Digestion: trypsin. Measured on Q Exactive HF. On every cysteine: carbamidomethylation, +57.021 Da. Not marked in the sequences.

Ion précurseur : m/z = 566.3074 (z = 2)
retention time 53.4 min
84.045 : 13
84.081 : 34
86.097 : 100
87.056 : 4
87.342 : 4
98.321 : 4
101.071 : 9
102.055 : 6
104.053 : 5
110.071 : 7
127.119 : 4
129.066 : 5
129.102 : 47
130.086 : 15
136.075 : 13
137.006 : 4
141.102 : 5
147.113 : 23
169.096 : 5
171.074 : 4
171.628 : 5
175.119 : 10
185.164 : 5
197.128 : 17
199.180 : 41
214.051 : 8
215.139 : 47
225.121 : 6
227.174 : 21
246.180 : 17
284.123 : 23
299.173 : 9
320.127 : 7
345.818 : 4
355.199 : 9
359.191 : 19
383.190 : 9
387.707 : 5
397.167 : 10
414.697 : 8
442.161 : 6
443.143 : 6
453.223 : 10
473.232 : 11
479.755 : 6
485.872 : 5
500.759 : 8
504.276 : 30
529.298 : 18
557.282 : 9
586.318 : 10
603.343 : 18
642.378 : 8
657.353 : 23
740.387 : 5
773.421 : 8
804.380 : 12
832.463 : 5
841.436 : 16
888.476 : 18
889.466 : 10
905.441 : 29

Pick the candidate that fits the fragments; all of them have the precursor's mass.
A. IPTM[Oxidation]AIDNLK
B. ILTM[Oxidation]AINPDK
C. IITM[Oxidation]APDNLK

B, i.e. ILTM[Oxidation]AINPDK.

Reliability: 99%
Fragment matches:
Imm-K-NH3	84.08
Imm-L/I	86.10
Imm-N	87.06
Imm-M	104.05
y1-H2O	129.10
y1-NH3	130.09
y1	147.11
a2	199.18
b2	227.17
internal AIN	299.17
internal TM[Oxidation]A	320.13
y3	359.19
y8 2+	453.22
y4	473.23
y9-H2O 2+	500.76
y5	586.32
y6	657.35
y7-CH4SO	740.39
b7	773.42
y7	804.38
y8-CH4SO	841.44
y8	905.44